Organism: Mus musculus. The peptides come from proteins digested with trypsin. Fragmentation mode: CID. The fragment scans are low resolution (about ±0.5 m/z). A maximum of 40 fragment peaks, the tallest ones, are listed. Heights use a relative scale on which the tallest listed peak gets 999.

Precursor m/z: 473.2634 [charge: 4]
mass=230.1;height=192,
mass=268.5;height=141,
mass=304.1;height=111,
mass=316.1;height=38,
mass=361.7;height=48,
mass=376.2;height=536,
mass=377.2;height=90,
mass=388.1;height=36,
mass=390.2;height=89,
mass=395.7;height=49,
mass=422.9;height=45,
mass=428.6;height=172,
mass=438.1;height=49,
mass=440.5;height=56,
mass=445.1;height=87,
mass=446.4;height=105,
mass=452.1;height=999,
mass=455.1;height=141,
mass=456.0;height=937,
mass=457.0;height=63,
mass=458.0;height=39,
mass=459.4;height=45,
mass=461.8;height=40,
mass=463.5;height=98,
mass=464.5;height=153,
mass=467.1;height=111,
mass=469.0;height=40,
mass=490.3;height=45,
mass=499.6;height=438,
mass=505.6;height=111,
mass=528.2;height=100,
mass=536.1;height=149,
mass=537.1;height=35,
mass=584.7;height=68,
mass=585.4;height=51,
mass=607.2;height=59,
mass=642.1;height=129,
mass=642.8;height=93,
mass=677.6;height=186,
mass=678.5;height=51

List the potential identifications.
[TMT6plex]-IIHSGGFNLDAC[Carbamidomethyl]K[TMT6plex]
Probability correct: 99%
Next best: none close

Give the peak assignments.
376.2 = y1+ +K[TMT6plex]; 536.1 = y2+ +C[Carbamidomethyl]; 268.5 = y2++; 607.2 = y3+ +A; 304.1 = y3++; 361.7 = y4++ +D; 456.0 = b2+ +[TMT6plex]-II; 528.2 = b8++; 584.7 = b9++ +L; 642.1 = b10++ +D; 677.6 = b11++ +A; 438.1 = b2-H2O+; 377.2 = y1+ M+1; 457.0 = b2+ M+1; 537.1 = y2+ M+1

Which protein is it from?
Guanine nucleotide-binding protein G(z) subunit alpha (Gnaz, O70443), residues 55 to 67.